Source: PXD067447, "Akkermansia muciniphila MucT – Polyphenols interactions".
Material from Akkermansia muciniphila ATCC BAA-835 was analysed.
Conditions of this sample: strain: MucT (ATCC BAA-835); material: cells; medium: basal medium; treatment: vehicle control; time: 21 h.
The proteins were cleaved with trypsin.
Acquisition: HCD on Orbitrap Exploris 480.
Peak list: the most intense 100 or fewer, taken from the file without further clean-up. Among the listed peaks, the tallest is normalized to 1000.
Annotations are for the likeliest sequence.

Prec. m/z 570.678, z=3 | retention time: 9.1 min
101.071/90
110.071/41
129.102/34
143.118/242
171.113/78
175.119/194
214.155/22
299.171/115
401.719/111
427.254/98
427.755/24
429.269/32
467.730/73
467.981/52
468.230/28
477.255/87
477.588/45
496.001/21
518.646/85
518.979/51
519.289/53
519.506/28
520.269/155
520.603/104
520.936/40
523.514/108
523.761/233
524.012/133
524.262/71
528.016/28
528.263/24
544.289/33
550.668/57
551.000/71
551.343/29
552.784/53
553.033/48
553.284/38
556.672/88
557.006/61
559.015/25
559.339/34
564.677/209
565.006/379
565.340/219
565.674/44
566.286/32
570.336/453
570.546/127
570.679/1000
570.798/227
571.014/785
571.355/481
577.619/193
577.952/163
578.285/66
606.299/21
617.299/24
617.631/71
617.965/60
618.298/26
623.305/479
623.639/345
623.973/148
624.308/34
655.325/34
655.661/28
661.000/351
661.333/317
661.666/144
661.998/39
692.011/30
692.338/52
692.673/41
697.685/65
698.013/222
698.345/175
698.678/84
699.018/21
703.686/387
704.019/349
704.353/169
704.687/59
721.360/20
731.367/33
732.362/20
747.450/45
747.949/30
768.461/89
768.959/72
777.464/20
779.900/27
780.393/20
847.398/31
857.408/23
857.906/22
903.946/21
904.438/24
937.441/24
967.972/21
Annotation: y1 +R = 175.119, y7++ = 429.269, y13++ = 777.464, y13+++ = 518.646, b7++ = 427.254, b13++ = 768.461, prec-H2O+++ = 564.677, prec-NH3+++ = 565.006, prec+++ = 570.679, immonium Q = 101.071, b7++ isotope = 427.755, y13+++ isotope = 518.979, prec-NH3+++ isotope = 565.340, prec-NH3+++ 2nd isotope = 565.674, prec+++ isotope = 571.014, b13++ isotope = 768.959
Possible peptides:
1) RLRKPSDSVIVQRR (confidence 0.60)
Precursor neutral mass: 1709.012 Da
Further peaks fit a co-eluting peptide: AVQLHGDEGRETVRPDESKR, 4+, precursor 570.54. Ions: b2 = 171.113, b3 = 299.171, y4 = 519.289, b7 = 721.360, y6 = 731.367